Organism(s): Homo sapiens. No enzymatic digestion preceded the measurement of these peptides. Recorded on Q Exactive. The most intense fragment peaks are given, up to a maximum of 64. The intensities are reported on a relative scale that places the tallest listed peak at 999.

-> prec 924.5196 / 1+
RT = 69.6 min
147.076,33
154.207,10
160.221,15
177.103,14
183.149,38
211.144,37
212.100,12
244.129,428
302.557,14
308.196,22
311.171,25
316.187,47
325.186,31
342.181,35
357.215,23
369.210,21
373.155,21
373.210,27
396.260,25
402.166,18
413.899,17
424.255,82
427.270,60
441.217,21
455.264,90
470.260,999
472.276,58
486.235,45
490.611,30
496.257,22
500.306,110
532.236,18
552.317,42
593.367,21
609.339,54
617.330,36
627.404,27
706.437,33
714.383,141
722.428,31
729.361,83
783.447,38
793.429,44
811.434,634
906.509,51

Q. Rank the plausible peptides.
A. LPPFPGPSL
Est. probability: 0.99

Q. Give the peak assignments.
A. 183.149 (a2); 211.144 (b2); 308.196 (b3); 316.187 (y3); 342.181 (internal PPF); 373.210 (y4); 427.270 (a4); 455.264 (b4); 470.260 (y5); 496.257 (internal PPFPG); 552.317 (b5); 609.339 (b6); 617.330 (y6); 714.383 (y7); 793.429 (b8); 811.434 (y8); 906.509 (parent-H2O)

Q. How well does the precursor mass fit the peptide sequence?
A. Against the calculated m/z of 924.5189, the error is +0.7 ppm.

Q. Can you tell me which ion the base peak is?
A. What appears at m/z 470.260 is y5, namely the last 5 residues (PGPSL), charge 1+.

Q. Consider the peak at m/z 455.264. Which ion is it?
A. m/z 455.264: b4, the first 4 residues (LPPF), charge 1+.

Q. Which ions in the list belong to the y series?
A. y3, y4, y5, y6, y7 and y8.